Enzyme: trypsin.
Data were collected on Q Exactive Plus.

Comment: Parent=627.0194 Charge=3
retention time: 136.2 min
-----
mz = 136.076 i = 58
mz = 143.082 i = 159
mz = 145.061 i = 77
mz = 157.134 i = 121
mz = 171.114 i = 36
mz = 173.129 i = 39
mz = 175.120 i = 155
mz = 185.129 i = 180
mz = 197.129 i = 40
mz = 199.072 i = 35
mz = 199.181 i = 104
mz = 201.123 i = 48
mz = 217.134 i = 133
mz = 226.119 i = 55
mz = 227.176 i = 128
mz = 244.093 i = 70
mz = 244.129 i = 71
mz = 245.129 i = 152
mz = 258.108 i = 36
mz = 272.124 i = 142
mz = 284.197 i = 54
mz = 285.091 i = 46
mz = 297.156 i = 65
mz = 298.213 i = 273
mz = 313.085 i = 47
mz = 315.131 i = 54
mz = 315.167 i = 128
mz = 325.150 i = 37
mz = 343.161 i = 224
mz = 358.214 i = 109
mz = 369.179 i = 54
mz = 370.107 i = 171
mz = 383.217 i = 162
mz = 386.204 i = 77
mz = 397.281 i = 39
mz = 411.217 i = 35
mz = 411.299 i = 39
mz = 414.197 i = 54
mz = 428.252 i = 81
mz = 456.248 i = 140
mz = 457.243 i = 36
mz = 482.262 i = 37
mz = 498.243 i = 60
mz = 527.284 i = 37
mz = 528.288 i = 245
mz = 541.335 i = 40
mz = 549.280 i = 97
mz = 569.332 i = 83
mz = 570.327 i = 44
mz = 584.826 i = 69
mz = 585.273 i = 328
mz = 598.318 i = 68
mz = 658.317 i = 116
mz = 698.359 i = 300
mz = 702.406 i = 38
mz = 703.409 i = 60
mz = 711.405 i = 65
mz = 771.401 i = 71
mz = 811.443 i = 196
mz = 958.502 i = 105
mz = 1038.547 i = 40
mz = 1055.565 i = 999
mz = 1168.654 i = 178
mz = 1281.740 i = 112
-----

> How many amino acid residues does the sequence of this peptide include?
It has 18 residues.

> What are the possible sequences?
AAN[+0.9840]GVAIILPFLISDAHR
Assignment confidence: almost certain, 98%

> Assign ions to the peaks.
b2 (143.082), int(AI-CO) (157.134), int(VA) (171.114), int(IS-CO) (173.129), y1 (175.120), int(AI) (185.129), int(II-CO) (199.181), int(IS) (201.123), int(PF-CO) (217.134), int(II) (227.176), int(AN[+0.9840]G) (244.093), int(PF) (245.129), b3 (258.108), int(N[+0.9840]GV) (272.124), int(VAI) (284.197), int(AII) (298.213), b4 (315.131), int(AN[+0.9840]GV) (343.161), int(LPF) (358.214), y3 (383.217), a5 (386.204), int(VAII) (397.281), int(AIIL) (411.299), b5 (414.197), y4 (498.243), y9^2 (528.288), a7 (570.327), y10^2 (584.826), y5 (585.273), b7 (598.318), y6 (698.359), b8 (711.405), y7 (811.443), y8 (958.502), y9-NH3 (1038.547), y9 (1055.565), y10 (1168.654), y11 (1281.740)

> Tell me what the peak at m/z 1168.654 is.
Identity of m/z 1168.654: y10 - the last 10 residues (LPFLISDAHR), charge 1+.

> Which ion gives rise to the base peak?
m/z 1055.565 represents y9, namely the last 9 residues (PFLISDAHR), charge 1+.